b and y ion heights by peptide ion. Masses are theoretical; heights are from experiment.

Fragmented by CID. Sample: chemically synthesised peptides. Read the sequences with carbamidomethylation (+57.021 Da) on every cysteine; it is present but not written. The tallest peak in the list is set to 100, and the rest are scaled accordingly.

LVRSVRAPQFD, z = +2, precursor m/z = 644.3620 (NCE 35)
(213.160,3) b2
(281.113,9) y2
(356.235,7) b6^2
(369.261,16) b3
(391.753,5) b7^2
(409.172,2) y3
(440.280,10) b8^2
(456.293,4) b4
(460.235,1) y8^2
(504.309,37) b9^2
(506.225,27) y4
(538.286,13) y9^2
(555.361,16) b5
(577.262,13) y5
(577.843,100) b10^2
(587.820,14) y10^2
(711.462,14) b6
(733.363,10) y6
(782.500,16) b7
(832.431,10) y7
(919.463,42) y8
(1007.611,2) b9

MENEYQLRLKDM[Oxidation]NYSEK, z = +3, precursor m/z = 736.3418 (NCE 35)
(261.090,7) b2
(375.133,3) b3
(504.176,4) b4
(572.271,1) y9^2
(640.294,3) y5
(650.322,16) y10^2
(653.335,3) b10^2
(667.239,3) b5
(706.864,5) y11^2
(710.848,15) b11^2
(770.893,11) y12^2
(787.329,12) y6
(852.425,37) y13^2
(902.356,11) y7
(908.382,5) b7
(916.946,19) y14^2
(922.919,3) b14^2
(966.435,12) b15^2
(973.967,100) y15^2
(1030.451,14) y8
(1038.489,32) y16^2
(1064.483,3) b8
(1143.535,1) y9
(1177.567,3) b9

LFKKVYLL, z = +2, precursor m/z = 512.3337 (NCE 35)
(245.186,22) y2
(261.160,15) b2
(308.713,3) b5^2
(382.257,11) y6^2
(389.255,3) b3
(390.244,18) b6^2
(408.249,3) y3
(446.786,100) b7^2
(455.792,68) y7^2
(517.350,1) b4
(616.418,12) b5
(635.413,16) y5
(763.508,54) y6
(779.481,88) b6
(892.565,17) b7
(910.576,7) y7

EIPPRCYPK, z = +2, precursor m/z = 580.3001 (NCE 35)
(243.134,2) b2
(244.166,3) y2
(458.721,2) b7^2
(459.237,100) y7^2
(507.247,3) b8^2
(515.779,24) y8^2
(567.260,1) y4
(820.413,3) y6
(916.435,4) b7
(917.466,17) y7
(1013.487,2) b8

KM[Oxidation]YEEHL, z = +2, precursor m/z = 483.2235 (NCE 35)
(269.161,7) y2
(276.138,100) b2
(284.625,3) b4^2
(349.147,5) b5^2
(398.203,16) y3
(417.676,49) b6^2
(419.176,5) y6^2
(439.201,4) b3
(527.246,4) y4
(568.244,9) b4
(690.309,20) y5
(697.286,16) b5
(834.345,5) b6
(837.345,32) y6

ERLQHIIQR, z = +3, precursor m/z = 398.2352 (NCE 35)
(143.579,4) b2^2
(175.119,8) y1
(265.176,8) y4^2
(286.151,4) b2
(303.178,16) y2
(332.680,59) b5^2
(333.706,20) y5^2
(389.222,29) b6^2
(416.262,100) y3
(445.764,3) b7^2
(454.277,3) y7^2
(509.793,5) b8^2
(527.294,25) b4
(529.346,46) y4
(532.328,1) y8^2
(664.353,29) b5
(666.405,5) y5